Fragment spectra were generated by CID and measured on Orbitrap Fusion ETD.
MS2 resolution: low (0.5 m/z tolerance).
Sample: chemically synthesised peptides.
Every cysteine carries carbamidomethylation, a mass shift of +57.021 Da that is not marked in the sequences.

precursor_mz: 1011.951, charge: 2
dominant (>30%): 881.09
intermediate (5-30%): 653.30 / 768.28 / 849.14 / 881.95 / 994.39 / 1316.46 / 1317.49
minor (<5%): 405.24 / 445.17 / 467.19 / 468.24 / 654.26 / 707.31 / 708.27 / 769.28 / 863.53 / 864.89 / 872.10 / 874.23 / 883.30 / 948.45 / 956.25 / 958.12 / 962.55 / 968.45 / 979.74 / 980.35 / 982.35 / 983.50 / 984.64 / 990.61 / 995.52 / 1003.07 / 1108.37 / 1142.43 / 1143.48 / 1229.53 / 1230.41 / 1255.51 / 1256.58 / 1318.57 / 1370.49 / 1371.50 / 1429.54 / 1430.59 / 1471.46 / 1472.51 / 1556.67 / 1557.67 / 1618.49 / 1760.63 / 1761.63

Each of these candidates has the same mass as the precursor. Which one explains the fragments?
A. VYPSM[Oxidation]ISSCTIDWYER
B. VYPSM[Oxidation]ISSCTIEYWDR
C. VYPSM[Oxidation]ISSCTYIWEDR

The answer is VYPSM[Oxidation]ISSCTIDWYER, option A. A count of matched b and y ions gives 15 for A, 11 for B and 9 for C.

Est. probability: 0.99
Ion assignments: 467.19 is y3 +YER, 653.30 is y4 +W, 768.28 is y5 +D, 1229.53 is y9, 1316.46 is y10 +S, 1429.54 is y11 +I, 881.09 is y14 2+ +PSM[Oxidation], 962.55 is y15 2+ +Y, 707.31 is b6, 1255.51 is b11, 1556.67 is b13 +DW, 1003.07 is parent-H2O 2+, 468.24 is y3 iso1, 654.26 is y4 iso1, 708.27 is b6 iso1, 769.28 is y5 iso1, 1230.41 is y9 iso1, 1256.58 is b11 iso1, 1317.49 is y10 iso1, 1430.59 is y11 iso1, 1557.67 is b13 iso1